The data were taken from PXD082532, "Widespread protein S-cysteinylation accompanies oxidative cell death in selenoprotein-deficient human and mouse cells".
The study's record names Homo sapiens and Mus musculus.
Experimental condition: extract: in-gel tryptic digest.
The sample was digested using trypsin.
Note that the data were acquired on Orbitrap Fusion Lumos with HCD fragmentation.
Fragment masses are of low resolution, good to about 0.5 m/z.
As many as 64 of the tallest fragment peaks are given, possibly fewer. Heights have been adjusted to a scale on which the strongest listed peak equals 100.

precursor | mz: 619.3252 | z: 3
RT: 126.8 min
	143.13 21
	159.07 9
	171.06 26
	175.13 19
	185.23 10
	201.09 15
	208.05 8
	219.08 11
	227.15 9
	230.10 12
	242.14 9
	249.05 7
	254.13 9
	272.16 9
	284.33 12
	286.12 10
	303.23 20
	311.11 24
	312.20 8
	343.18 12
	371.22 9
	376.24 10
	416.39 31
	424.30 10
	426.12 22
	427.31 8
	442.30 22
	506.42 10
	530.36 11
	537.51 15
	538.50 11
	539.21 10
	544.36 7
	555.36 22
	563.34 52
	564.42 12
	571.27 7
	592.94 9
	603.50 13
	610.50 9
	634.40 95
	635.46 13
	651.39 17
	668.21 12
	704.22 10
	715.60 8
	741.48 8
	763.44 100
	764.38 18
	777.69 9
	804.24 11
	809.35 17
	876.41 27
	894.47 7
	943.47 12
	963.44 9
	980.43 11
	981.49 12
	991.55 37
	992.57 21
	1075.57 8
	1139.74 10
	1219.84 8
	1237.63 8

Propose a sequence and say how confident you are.
VAISAIYM(+15.99)DLEAFLQR - confident, 99%

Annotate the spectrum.
763.44 -> y6, 634.40 -> y5, 563.34 -> y4, 991.55 -> y8, 416.39 -> y3, 876.41 -> y7, 171.06 -> b2, 555.36 -> b6, 442.30 -> b5, 143.13 -> a2, 992.57 -> y8 isotope, 303.23 -> y2, 175.13 -> y1, 764.38 -> y6 isotope, 651.39 -> y10++, 635.46 -> y5 isotope, 284.33 -> b3, 564.42 -> y4 isotope, 980.43 -> b9, 424.30 -> b5-H2O or b8-H2O++, 371.22 -> b4, 777.69 -> b14++, 1075.57 -> b10-H2O

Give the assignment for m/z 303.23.
Peak at m/z 303.23, assigned y2: the last 2 residues (QR), charge 1+.